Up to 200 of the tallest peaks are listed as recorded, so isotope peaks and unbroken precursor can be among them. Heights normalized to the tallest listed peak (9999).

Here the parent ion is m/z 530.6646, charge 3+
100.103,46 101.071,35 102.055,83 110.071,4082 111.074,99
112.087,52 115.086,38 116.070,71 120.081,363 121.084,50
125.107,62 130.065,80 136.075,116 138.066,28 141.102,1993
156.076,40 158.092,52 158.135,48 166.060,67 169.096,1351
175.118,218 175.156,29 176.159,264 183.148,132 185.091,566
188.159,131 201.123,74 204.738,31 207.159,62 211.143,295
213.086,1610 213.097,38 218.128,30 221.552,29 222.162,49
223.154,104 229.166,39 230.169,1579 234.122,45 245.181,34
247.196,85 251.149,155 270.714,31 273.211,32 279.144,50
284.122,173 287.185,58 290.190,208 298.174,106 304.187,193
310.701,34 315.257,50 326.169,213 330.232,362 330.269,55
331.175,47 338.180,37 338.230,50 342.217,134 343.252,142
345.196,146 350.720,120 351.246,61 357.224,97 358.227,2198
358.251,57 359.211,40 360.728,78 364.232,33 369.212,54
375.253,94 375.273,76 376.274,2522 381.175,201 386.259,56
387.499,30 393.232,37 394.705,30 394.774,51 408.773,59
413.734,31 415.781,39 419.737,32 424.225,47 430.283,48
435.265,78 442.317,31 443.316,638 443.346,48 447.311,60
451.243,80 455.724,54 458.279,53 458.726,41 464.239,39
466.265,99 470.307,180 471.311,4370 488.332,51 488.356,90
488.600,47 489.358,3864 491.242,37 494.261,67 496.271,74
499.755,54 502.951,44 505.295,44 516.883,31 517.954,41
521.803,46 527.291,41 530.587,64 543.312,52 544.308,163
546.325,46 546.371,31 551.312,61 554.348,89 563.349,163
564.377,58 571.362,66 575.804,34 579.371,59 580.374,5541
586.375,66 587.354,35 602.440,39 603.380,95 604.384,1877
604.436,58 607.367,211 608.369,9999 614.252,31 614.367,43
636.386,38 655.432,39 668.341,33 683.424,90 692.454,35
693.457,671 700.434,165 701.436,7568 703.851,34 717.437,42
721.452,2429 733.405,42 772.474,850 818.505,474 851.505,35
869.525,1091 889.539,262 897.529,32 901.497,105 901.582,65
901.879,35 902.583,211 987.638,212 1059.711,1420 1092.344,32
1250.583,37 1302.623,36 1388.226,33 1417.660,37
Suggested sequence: [+229.1629]-QIHLPAPDIK[+229.1629]
Confidence: 99%
Modified residues: a TMT 6/10/11-plex tag on the N-terminus and a TMT 6/10/11-plex tag on K10 | Monoisotopic mass: 1588.9707 Da | Explained intensity: 85% | Backbone bonds with an ion: 9 of 9 | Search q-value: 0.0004 | Source protein: AAA+ ATPase domain-containing protein (NEMVEDRAFT_v1g107005, A7S706) | Taxon: Nematostella vectensis | Order taken from the database: none
Interpreted peaks:
* 101.071 = immonium Q
* 110.071 = immonium H
* 111.074 = immonium H 13C
* 141.102 = int(PA-CO)
* 169.096 = int(PA)
* 183.148 = int(LP-CO)
* 185.091 = int(PD-CO)
* 211.143 = int(LP)
* 213.086 = int(PD)
* 223.154 = int(IH-CO)
* 230.169 = whole tag
* 245.181 = y2^2
* 251.149 = int(IH)
* 284.122 = int(APD)
* 326.169 = int(PDI)
* 330.232 = a1
* 342.217 = y4-H2O^2
* 358.227 = b1
* 364.232 = int(IHL)
* 376.274 = y1
* 381.175 = int(PAPD)
* 435.265 = y6^2
* 443.316 = a2
* 471.311 = b2
* 489.358 = y2
* 494.261 = int(PAPDI)
* 551.312 = b8^2
* 580.374 = a3
* 586.375 = y3-H2O
* 587.354 = y3-NH3
* 604.384 = y3
* 608.369 = b3
* 683.424 = y4-H2O
* 693.457 = a4
* 701.436 = y4
* 721.452 = b4
* 772.474 = y5
* 818.505 = b5
* 869.525 = y6
* 889.539 = b6

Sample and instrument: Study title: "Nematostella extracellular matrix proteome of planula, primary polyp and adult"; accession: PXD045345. The sample material stems from Nematostella vectensis. Proteins were cut into peptides with trypsin. Measurements were performed with Q Exactive as the instrument.